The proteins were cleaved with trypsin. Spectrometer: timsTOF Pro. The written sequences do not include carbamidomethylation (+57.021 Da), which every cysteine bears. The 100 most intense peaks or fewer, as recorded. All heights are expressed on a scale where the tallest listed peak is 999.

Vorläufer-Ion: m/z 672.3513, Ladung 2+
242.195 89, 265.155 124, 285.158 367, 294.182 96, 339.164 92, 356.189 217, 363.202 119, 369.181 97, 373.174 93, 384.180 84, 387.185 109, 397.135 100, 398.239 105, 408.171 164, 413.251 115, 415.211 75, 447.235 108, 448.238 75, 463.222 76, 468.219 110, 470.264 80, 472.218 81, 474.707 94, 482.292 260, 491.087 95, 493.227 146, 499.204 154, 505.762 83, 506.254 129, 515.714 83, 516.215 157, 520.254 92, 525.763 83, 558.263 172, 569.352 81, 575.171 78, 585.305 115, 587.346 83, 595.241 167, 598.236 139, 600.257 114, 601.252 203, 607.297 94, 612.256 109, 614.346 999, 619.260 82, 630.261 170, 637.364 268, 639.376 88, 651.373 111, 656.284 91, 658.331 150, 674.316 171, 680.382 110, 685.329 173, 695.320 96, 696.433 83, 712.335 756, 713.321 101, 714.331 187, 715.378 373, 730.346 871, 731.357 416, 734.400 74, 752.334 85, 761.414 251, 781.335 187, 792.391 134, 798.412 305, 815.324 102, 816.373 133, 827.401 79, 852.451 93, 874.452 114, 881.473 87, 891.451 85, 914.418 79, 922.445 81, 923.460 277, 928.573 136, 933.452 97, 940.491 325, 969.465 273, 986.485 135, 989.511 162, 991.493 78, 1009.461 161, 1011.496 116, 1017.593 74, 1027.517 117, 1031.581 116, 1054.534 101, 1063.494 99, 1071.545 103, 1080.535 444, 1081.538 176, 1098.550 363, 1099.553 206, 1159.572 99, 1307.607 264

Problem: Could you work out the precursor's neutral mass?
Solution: Using (m/z − 1.00728) × 2, the mass is 1342.688 Da.

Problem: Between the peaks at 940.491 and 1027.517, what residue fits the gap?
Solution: The interval measures 87.026 and matches serine (S), residue mass 87.032.

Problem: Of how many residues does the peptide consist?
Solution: It contains 13 residues.

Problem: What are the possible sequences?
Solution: NGLACITPISALN
Estimated probability: 0.99

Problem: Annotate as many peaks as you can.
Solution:
614.35 → y6
730.35 → b7
712.34 → b7-18
1080.54 → b11-18
285.16 → b3
1098.55 → b11
940.49 → b9
923.46 → b9-17
482.29 → PISAL internal
356.19 → b4
1099.55 → b11+i
1081.54 → b11-18+i
516.22 → b5
1027.52 → b10
387.19 → y4-17
713.32 → b7-17
339.16 → b4-17
472.22 → CITP internal
827.40 → b8

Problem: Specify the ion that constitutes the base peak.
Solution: The signal at m/z 614.346 is annotated y6: the last 6 residues (PISALN), charge 1+.